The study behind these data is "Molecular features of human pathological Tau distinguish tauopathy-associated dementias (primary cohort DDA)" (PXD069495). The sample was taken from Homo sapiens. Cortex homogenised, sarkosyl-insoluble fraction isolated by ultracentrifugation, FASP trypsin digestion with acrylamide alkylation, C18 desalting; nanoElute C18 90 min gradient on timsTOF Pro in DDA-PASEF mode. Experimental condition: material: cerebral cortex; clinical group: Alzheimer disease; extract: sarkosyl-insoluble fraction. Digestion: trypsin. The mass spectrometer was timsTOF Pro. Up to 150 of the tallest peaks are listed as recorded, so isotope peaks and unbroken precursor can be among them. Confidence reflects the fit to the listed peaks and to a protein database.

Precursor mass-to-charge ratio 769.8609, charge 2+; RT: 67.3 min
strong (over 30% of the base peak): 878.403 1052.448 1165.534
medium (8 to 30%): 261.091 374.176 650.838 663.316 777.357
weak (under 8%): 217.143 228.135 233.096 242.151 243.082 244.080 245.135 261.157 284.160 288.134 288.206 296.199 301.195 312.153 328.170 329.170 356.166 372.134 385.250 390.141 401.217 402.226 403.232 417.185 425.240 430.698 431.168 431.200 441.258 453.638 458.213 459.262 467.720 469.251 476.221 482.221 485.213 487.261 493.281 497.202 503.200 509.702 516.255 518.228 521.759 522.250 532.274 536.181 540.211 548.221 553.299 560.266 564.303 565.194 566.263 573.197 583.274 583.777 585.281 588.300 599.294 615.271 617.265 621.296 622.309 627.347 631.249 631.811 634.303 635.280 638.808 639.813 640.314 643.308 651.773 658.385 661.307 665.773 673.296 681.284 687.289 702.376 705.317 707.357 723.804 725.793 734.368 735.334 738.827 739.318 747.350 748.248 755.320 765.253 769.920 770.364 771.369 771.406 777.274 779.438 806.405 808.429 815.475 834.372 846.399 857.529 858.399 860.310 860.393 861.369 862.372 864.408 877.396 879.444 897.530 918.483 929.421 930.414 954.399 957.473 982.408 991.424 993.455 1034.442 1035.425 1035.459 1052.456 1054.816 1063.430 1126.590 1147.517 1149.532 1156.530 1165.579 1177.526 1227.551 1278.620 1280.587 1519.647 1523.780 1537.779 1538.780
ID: EMLIC(+71.04)TNMEDLR
How sure: 0.99
Modifications: propionamide on C5; Theoretical neutral mass: 1537.6939 Da; Cleavages seen: 9 of 11; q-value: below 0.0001; Protein's organism: Homo sapiens; Neutral mass: 1537.707 Da; Residues whose order the peaks leave open: E1-M2, L11-R12
Ion assignments: y2 = 288.206 | y3 = 403.232 | y4 = 532.274 | y5 = 663.316 | y6 = 777.357 | y7 = 878.403 | y8 = 1052.448 | y9 = 1165.534 | y9^2+ = 583.274 | y10 = 1278.620 | y10^2+ = 639.813 | b2 = 261.091 | b3 = 374.176 | b4 = 487.261 | b5 = 661.307 | y7-18 = 860.393 | y7-17 = 861.369 | y7-18^2+ = 430.698 | y8-18 = 1034.442 | y8-17 = 1035.425 | y9-18 = 1147.517 | b2-18 = 243.082 | b3-18 = 356.166 | b4-18 = 469.251 | a2 = 233.096 | a4 = 459.262 | int(ML) = 245.135 | y7-18^2+ isotope = 431.200 | y9^2+ isotope = 583.777 | y10^2+ isotope = 640.314 | y7-17 isotope = 862.372